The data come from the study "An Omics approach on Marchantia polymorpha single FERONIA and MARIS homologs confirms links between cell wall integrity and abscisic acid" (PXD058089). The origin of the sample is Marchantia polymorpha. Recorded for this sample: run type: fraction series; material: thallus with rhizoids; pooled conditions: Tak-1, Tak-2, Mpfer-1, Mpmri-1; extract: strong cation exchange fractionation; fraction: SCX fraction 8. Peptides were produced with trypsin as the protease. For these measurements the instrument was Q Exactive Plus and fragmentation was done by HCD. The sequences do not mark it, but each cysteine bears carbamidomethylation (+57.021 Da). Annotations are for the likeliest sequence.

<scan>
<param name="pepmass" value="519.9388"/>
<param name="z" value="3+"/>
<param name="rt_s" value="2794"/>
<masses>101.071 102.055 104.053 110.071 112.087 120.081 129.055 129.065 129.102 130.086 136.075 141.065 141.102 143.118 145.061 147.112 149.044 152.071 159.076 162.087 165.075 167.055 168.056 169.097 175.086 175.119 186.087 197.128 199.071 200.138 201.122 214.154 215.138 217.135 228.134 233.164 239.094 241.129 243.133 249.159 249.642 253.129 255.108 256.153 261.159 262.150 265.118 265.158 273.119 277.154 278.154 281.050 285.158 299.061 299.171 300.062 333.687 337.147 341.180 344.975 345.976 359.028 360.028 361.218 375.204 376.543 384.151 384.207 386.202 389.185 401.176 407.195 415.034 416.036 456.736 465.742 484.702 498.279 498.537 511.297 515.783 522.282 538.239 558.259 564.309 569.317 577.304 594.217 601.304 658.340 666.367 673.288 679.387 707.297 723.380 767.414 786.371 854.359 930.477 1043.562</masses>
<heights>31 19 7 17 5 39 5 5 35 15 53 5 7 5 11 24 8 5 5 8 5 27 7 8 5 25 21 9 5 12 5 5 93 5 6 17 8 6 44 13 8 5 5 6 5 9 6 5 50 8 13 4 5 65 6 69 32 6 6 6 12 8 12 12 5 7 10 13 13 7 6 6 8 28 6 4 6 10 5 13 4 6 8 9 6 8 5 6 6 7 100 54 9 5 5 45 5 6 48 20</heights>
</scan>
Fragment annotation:
| m/z | ion |
|---|---|
| 175.12 | y1 +R |
| 262.15 | y2 +S |
| 361.22 | y3 +V |
| 498.28 | y4 +H |
| 249.64 | y4++ |
| 569.32 | y5 +A |
| 285.16 | y5++ |
| 666.37 | y6 +P |
| 333.69 | y6++ |
| 767.41 | y7 +T |
| 384.21 | y7++ |
| 930.48 | y8 +Y |
| 465.74 | y8++ |
| 1043.56 | y9 +L |
| 522.28 | y9++ |
| 658.34 | y12++ +SGQ |
| 243.13 | b2 +LE |
| 241.13 | y4-NH3++ |
| 375.20 | y7-H2O++ |
| 456.74 | y8-H2O++ |
| 577.30 | y10-H2O++ |
| 215.14 | a2 |
| 255.11 | SGQ-H2O internal |
| 273.12 | SGQ internal |
| 299.17 | GQL internal |
| 386.20 | SGQL internal |
| 101.07 | immonium Q |
| 102.06 | immonium E |
| 110.07 | immonium H |
| 112.09 | immonium R-NH3 |
| 136.08 | immonium Y |
Assignment: LESGQLYTPAHVSR, probability 0.99
Chemical formula: C68H108N20O22
Theoretical neutral mass: 1556.7947 Da
Bond coverage: 10 of 13
From protein: E3 UFM1-protein ligase 1 homolog (AXG93_4012s1090, A0A176VJP9)
Protein positions: 167-180
Taxon: Marchantia polymorpha
Observed mass: 1556.795 Da